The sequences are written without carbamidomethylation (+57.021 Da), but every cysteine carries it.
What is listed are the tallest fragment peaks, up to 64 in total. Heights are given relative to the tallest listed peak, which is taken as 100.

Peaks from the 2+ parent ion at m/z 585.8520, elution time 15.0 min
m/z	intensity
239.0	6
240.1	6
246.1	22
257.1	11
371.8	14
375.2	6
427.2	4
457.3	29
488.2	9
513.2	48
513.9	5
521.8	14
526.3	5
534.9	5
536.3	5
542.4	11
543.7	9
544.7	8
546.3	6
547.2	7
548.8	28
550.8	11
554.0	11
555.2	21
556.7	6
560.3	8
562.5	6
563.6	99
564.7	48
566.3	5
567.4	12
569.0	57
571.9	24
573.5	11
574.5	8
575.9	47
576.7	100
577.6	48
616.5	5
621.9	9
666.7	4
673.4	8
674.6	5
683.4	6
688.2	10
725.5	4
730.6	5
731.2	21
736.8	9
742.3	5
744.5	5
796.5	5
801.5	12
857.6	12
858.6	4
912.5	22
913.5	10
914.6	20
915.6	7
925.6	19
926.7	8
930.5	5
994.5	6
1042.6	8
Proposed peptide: unassigned

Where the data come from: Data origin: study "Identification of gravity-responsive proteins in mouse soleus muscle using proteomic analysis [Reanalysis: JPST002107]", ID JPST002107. In terms of species, the sample is from Mus musculus. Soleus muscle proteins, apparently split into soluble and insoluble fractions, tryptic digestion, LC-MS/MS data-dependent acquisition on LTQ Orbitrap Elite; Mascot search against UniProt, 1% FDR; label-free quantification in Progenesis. Sample conditions: strain: C57BL/6J; material: soleus muscle; treatment: hindlimb unloading. Proteins were subjected to digestion with trypsin. Which instrument? LTQ Orbitrap Elite. Fragments were measured at unit resolution, so match them within 0.5 m/z.